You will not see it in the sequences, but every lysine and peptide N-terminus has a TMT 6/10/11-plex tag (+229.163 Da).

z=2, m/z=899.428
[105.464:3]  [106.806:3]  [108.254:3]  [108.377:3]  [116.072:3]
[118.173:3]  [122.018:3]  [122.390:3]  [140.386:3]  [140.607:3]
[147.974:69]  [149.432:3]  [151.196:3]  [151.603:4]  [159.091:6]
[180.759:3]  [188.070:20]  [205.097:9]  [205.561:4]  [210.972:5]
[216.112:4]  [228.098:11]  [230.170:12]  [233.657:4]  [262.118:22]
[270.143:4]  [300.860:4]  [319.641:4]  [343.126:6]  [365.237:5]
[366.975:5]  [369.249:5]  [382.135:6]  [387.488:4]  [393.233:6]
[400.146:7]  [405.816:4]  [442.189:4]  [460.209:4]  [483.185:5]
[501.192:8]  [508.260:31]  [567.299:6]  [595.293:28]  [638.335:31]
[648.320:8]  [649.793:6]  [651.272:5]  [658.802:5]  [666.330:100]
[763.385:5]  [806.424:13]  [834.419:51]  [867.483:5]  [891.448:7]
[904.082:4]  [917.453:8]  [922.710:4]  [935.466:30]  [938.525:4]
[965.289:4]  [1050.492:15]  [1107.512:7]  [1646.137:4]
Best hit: YDSAPATDGSGTALGW - 99%
Molecular formula: C76[13C]4H117N18[15N]O28
Intensity explained: 60%
Bonds covered: 11 of 15
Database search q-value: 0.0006
Neutral mass: 1796.841 Da
Termini: one end was not made by the enzyme
Residues whose order the peaks leave open: S10-L14
Marked peaks: {"imm. W": 159.091, "y1": 205.097, "cleaved tag": 230.170, "y2": 262.118, "internal PAT": 270.143, "a1": 365.237, "b1": 393.233, "internal PATDG": 442.189, "b2": 508.260, "a3": 567.299, "b3": 595.293, "a4": 638.335, "b4-H2O": 648.320, "b4": 666.330, "b5": 763.385, "a6": 806.424, "b6": 834.419, "b7-H2O": 917.453, "b7": 935.466, "b8": 1050.492, "b9": 1107.512}

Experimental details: Species of origin: Canis lupus familiaris. Sample conditions: strain: MDCK-II. Peptides were generated by digestion with trypsin. Measurements were performed with Orbitrap Fusion Lumos as the instrument.